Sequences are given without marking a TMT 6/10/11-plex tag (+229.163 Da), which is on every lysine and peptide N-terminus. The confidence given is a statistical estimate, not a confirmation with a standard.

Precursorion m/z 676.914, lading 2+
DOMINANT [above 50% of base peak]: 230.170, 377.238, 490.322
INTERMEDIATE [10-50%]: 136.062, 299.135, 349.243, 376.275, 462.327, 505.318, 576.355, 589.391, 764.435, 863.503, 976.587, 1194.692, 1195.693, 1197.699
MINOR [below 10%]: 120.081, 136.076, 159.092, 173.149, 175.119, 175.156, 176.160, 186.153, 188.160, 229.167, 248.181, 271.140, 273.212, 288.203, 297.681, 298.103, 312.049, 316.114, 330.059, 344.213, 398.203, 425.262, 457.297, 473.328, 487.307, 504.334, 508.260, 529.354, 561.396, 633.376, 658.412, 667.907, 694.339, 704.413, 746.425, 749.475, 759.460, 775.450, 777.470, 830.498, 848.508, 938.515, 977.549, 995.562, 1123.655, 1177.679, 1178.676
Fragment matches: {"376.275": "y1+", "505.318": "y2+", "576.355": "y3+", "764.435": "y5+", "863.503": "y6+", "976.587": "y7+", "377.238": "b1+", "490.322": "b2+", "589.391": "b3+", "777.470": "b5+", "848.508": "b6+", "977.549": "b7+", "487.307": "y2-H2O+", "746.425": "y5-H2O+", "658.412": "b4-H2O+", "759.460": "b5-H2O+", "830.498": "b6-H2O+", "349.243": "a1+", "462.327": "a2+", "561.396": "a3+", "749.475": "a5+", "667.907": "precursor-H2O++", "120.081": "imm. F", "230.170": "intact tag"}
Proposed peptide: FLVSTAEK
Conf.: near certain
Other candidates: none close
Modified residues: only the fixed ones; Elemental formula: C57[13C]8H107N11[15N]2O17; Intensity explained: 67%; Backbone bonds with an ion: 6 of 7; Measured neutral mass: 1351.813 Da

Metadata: Taxon: Drosophila melanogaster. The sample: run type: fraction series; strain: w1118; material: thorax (skeletal muscle), male; mixed conditions: age 1 week and 8 weeks; fraction: 9. Cleavage enzyme: trypsin. Spectra were acquired by HCD fragmentation; the instrument was Orbitrap Fusion.